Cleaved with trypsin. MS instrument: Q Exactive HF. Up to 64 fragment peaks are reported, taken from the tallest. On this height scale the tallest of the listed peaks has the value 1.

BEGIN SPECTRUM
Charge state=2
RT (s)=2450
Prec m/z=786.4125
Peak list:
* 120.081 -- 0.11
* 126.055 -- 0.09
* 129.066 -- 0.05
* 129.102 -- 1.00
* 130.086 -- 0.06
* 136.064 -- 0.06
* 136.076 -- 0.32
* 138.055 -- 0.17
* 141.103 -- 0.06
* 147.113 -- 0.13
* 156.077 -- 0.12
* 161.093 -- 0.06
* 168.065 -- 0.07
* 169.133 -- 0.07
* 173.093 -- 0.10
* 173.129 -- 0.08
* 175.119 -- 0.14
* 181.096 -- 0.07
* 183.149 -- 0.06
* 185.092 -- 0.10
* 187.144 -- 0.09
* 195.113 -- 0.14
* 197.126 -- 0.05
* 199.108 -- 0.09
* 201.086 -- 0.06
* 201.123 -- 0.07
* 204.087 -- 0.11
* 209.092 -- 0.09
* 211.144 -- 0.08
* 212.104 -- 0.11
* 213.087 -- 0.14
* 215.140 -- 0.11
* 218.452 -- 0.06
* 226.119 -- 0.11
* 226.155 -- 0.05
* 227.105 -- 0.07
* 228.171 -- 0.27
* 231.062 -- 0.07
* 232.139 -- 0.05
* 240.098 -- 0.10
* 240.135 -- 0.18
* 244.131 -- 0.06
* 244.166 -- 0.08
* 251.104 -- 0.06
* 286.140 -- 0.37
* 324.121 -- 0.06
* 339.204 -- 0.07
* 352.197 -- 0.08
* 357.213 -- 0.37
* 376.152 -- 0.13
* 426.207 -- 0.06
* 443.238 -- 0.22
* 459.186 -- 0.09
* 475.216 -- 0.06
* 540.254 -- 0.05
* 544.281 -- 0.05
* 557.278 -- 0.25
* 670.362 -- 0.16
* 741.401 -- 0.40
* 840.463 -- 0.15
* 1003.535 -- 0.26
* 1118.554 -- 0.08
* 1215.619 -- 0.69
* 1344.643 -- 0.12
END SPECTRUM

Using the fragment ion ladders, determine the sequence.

With a charge of 2+, the precursor at m/z 786.4125 amounts to 1570.810 Da as a neutral molecule.

y series read C-terminus first; origin at water plus a proton (19.018):
y1 175.119: +156.101 = R
y2 232.139: +57.020 = G
y4 443.238: +211.099 = perhaps N + P (order unknown)
y5 557.278: +114.040 = N
y6 670.362: +113.084 = L/I
y7 741.401: +71.039 = A
y8 840.463: +99.062 = V
y9 1003.535: +163.072 = Y
y10 1118.554: +115.019 = D
y11 1215.619: +97.065 = P
y12 1344.643: +129.024 = E
From the last y ion to the whole peptide (MH+): 227.17 = perhaps K + V (order unknown)

b series, reading in from the N-terminus, initial value a proton (1.007):
b2 228.171: +227.164 = perhaps K + V (order unknown)
b3 357.213: +129.042 = E

Sequence with mass gaps: [227.164 Da]EPDYVALN[211.099 Da]GR. Mass does not tell L from I, so L stands for either.

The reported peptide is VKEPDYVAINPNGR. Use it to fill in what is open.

- VK: calculated 227.163, observed 227.164
- PN: calculated 211.096, observed 211.099
The peptide's calculated mass is 1570.810 Da.

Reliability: confident, 99%
Assigned peaks: 136.076 = immonium Y | 175.119 = y1 | 185.092 = int(PD-28) | 199.108 = int(EP-28) | 209.092 = int(EP-18) | 211.144 = b2-17 | 212.104 = int(NP) | 213.087 = int(PD) | 227.105 = int(EP) | 228.171 = b2 | 232.139 = y2 | 339.204 = b3-18 | 357.213 = b3 | 376.152 = int(PDY) | 426.207 = y4-17 | 443.238 = y4 | 475.216 = int(PDYV) | 540.254 = y5-17 | 557.278 = y5 | 670.362 = y6 | 741.401 = y7 | 840.463 = y8 | 1003.535 = y9 | 1118.554 = y10 | 1215.619 = y11 | 1344.643 = y12